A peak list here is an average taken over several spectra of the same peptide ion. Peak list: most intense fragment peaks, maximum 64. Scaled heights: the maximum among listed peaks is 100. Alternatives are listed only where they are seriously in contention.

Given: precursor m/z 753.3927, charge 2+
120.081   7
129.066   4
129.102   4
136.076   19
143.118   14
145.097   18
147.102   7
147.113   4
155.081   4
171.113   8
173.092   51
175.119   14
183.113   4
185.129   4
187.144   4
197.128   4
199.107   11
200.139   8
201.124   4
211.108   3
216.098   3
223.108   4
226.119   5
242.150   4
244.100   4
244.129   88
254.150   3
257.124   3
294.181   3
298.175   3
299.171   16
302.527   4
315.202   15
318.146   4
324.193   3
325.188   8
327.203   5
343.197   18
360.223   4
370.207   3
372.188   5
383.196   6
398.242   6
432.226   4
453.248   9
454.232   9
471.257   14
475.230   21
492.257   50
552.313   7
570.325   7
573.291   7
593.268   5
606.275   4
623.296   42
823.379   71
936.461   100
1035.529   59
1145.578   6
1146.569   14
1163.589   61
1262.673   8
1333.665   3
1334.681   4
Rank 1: TAAVQVLAEMPGYR
Posterior probability: 99%
Formula: C66H108N18O20S
Matched intensity: 85%
From protein: UDP-N-acetylmuramoyl-tripeptide--D-alanyl-D-alanine ligase (murF, P11880)
Order taken from the database: T1-A2, A8-E9, P11-Y13
Marked peaks:
- 136.076: imm(Y)
- 143.118: AV-CO internal
- 145.097: a2
- 155.081: b2-H2O
- 171.113: AV internal
- 173.092: b2
- 175.119: y1
- 185.129: LA internal
- 226.119: b3-H2O
- 242.150: AAV internal
- 244.129: b3
- 299.171: AVQ internal
- 315.202: a4
- 318.146: PGY internal
- 325.188: b4-H2O
- 327.203: VQV internal
- 343.197: b4
- 370.207: AAVQ internal
- 398.242: AVQV internal
- 453.248: b5-H2O
- 454.232: b5-NH3
- 471.257: b5
- 475.230: y4-NH3
- 492.257: y4
- 552.313: b6-H2O
- 570.325: b6
- 573.291: y10-H2O++
- 606.275: y5-NH3
- 623.296: y5
- 823.379: y7
- 936.461: y8
- 1035.529: y9
- 1145.578: y10-H2O
- 1146.569: y10-NH3
- 1163.589: y10

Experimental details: Source species: Escherichia coli. Fragmented using HCD.